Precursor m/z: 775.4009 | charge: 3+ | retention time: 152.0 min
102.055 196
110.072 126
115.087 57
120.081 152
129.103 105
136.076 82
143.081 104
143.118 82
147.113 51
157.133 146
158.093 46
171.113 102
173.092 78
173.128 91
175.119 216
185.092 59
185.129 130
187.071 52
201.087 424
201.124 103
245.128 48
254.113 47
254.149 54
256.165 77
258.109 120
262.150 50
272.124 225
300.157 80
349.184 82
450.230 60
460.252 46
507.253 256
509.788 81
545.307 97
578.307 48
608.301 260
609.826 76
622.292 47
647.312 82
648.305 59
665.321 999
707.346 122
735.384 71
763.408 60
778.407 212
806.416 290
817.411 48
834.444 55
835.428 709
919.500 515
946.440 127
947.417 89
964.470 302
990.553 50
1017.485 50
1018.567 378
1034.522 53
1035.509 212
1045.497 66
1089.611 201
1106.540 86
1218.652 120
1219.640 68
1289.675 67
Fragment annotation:
y1 +R	175.12
y2 +S	262.15
y3 +S	349.18
y4 +T	450.23
y5 +G	507.25
y6 +T	608.30
y7 +G	665.32
y8 +I	778.41
y9 +G	835.43
y10 +E	964.47
y11 +A	1035.51
y12 +A	1106.54
b2 +AL	185.13
b3 +A	256.17
b7	578.31
b8 +E	707.35
b9 +V	806.42
b10 +L	919.50
b10^2+	460.25
b11 +V	1018.57
b11^2+	509.79
b12 +A	1089.61
b12^2+	545.31
b13 +E	1218.65
b13^2+	609.83
b14 +A	1289.68
y1-NH3	158.09
y2-NH3	245.13
y7-H2O	647.31
y9-H2O	817.41
a2	157.13
AA-CO internal	115.09
AA internal	143.08
VA-CO internal	143.12
VA internal	171.11
AE-CO internal	173.09
EG internal	187.07
AE internal	201.09
AEA-H2O internal	254.11
AEG internal	258.11
AEA internal	272.12
VAE internal	300.16
imm. E	102.06
imm. H	110.07
Shortlist: {"ALAAGGHEVLVAEAAEGIGTGTSSR": "confident"}
Chemical formula: C97H162N30O36
Calculated monoisotopic mass: 2323.1768 Da
Error: +1.7 ppm
Explained intensity: 84%
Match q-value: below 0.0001
Source protein: FAD dependent oxidoreductase (L490_3865, A0ABR4RDX7)
Location: 22-46
Taxon: Bordetella bronchiseptica
Order taken from the database: A1-L2, A4-H7

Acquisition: Sample species: Bordetella bronchiseptica. Experimental condition: material: cells; medium: Stainer-Scholte medium. The enzyme used for digestion was trypsin. Recorded on Q Exactive.